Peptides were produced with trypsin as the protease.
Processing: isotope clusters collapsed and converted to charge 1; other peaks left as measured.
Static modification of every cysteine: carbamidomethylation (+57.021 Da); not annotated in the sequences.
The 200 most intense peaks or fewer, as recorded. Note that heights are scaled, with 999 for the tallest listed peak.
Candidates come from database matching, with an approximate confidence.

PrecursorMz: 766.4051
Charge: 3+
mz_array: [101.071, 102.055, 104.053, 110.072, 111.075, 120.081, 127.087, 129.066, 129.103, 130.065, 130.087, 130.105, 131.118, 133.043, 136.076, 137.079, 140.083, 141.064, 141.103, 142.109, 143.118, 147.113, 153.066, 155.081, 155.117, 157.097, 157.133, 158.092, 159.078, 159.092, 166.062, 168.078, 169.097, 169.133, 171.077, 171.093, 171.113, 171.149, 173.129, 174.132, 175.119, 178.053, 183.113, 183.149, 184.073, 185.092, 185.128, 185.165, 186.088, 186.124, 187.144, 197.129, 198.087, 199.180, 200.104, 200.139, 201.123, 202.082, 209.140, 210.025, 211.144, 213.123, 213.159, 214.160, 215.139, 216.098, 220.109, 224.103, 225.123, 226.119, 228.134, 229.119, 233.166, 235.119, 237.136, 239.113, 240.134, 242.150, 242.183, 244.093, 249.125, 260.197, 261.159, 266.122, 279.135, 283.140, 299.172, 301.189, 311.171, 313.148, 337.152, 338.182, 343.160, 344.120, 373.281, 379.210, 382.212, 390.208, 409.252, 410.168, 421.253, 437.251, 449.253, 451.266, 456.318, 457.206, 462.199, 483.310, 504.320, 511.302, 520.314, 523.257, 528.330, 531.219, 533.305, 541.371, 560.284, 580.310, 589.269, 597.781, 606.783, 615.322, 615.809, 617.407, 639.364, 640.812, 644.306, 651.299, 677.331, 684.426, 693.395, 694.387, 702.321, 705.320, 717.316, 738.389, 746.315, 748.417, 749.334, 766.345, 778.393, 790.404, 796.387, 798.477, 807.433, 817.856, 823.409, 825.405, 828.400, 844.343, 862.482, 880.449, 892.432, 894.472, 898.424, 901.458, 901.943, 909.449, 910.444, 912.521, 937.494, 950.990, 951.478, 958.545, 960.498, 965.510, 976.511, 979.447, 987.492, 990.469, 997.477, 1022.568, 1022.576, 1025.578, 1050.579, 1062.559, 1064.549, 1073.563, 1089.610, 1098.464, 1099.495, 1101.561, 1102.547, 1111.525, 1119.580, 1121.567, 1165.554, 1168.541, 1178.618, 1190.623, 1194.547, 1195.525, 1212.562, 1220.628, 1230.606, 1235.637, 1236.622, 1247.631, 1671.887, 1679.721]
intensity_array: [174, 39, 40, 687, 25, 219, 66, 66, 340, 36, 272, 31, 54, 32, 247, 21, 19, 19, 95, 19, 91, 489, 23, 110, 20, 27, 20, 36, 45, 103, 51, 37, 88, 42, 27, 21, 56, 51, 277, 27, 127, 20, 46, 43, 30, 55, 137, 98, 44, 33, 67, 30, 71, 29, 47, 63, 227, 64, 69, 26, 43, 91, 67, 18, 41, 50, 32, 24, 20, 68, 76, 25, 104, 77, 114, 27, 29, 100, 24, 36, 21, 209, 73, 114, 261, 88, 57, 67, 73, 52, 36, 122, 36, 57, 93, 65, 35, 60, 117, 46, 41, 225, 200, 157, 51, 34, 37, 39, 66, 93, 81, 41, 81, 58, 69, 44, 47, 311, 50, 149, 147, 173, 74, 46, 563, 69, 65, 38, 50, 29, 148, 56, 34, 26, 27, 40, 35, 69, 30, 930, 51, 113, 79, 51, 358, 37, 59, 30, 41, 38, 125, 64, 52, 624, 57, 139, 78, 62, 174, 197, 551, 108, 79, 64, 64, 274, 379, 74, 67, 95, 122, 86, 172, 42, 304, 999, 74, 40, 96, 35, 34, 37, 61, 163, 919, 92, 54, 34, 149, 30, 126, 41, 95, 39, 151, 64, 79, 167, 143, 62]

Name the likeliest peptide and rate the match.
FLLHQPSGGIQGPASNIEIYR
Assignment confidence: confident, 99%

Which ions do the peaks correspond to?
175.119 -> y1 | 338.182 -> y2 | 451.266 -> y3 | 580.310 -> y4 | 693.395 -> y5 | 807.433 -> y6 | 894.472 -> y7 | 965.510 -> y8 | 1062.559 -> y9 | 1119.580 -> y10 | 560.284 -> y10²⁺ | 1247.631 -> y11 | 261.159 -> b2 | 511.302 -> b4 | 639.364 -> b5 | 937.494 -> b9 | 1050.579 -> b10 | 1178.618 -> b11 | 1235.637 -> b12 | 158.092 -> y1-NH3 | 790.404 -> y6-NH3 | 1101.561 -> y10-H2O | 1102.547 -> y10-NH3 | 1230.606 -> y11-NH3 | 615.322 -> y11-H2O²⁺ | 615.809 -> y11-NH3²⁺ | 233.166 -> a2 | 483.310 -> a4 | 1022.576 -> a10 | 127.087 -> int(GP-CO) | 141.064 -> int(AS-H2O) | 141.103 -> int(PA-CO) | 143.118 -> int(GI-CO) | 155.081 -> int(GP) | 157.097 -> int(PS-CO) | 159.078 -> int(AS) | 169.097 -> int(PA) | 171.113 -> int(GI) | 184.073 -> int(SN-H2O) | 185.092 -> int(PS) | 186.088 -> int(QG) | 200.139 -> int(NI-CO) | 202.082 -> int(SN) | 226.119 -> int(QP) | 228.134 -> int(NI) | 242.150 -> int(IQ) | 283.140 -> int(QGP) | 299.172 -> int(GIQ) | 379.210 -> int(LHQ) | 101.071 -> imm(Q) | 102.055 -> imm(E) | 110.072 -> imm(H) | 120.081 -> imm(F) | 136.076 -> imm(Y) | 111.075 -> imm(H)+i | 137.079 -> imm(Y)+i

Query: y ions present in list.
y1, y2, y3, y4, y5, y6, y7, y8, y9, y10 and y11.

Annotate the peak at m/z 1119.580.
m/z 1119.580 represents y10, namely the last 10 residues (GPASNIEIYR), charge 1+.

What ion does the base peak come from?
m/z: 1062.559 | Ion: y9 | Description: the last 9 residues (PASNIEIYR), charge 1+

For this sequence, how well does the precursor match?
Theoretical m/z = 766.4061, thus error = -1.3 ppm.